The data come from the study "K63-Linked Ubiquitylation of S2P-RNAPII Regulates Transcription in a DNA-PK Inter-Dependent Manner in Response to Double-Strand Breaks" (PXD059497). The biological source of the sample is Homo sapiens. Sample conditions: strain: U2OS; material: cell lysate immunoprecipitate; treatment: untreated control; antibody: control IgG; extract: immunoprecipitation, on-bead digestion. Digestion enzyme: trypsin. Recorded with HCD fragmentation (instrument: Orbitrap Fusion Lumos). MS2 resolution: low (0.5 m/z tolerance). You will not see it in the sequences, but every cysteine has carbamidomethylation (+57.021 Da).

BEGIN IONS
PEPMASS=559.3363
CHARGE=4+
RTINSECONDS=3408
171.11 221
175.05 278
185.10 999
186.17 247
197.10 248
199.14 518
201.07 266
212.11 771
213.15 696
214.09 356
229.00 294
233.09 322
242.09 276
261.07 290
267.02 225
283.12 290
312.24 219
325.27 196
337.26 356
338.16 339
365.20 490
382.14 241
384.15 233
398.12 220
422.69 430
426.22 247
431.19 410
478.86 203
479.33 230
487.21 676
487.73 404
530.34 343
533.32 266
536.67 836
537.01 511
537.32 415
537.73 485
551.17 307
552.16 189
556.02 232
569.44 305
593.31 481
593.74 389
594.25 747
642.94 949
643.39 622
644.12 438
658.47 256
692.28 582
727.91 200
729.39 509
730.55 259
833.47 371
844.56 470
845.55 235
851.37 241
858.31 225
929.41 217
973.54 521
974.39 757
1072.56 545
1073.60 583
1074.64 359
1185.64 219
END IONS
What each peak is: {"y11(2+)": 642.94, "y8(2+)": 487.21, "y12(2+)": 692.28, "y9": 1072.56, "y8": 973.54, "y9(2+)": 537.01, "y6": 729.39, "y6(2+)": 365.20, "y10(2+)": 593.31, "y7": 844.56, "y7(2+)": 422.69, "y3": 431.19, "y15(2+) or b8-H2O": 833.47, "y4": 530.34, "b5": 569.44, "y1": 175.05, "b2": 242.09, "y6 iso1": 730.55, "y5": 658.47, "b8(2+)": 426.22, "b8": 851.37, "y7 iso1": 845.55, "y15(3+)": 556.02, "y10": 1185.64, "y13(2+)": 727.91}
Interpretation: QLLLTPNAVVIVEDAKVKQR
Confidence in the match: 99%
Modified residues: none; Monoisotopic mass: 2233.3158 Da; Precursor mass error: +0.1 ppm; Intensity explained: 40%; Cleavages seen: 14 of 19; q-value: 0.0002; Species: Homo sapiens; Residues the ladder does not order: Q1-L2, L3-T5, P6-N7, K18-Q19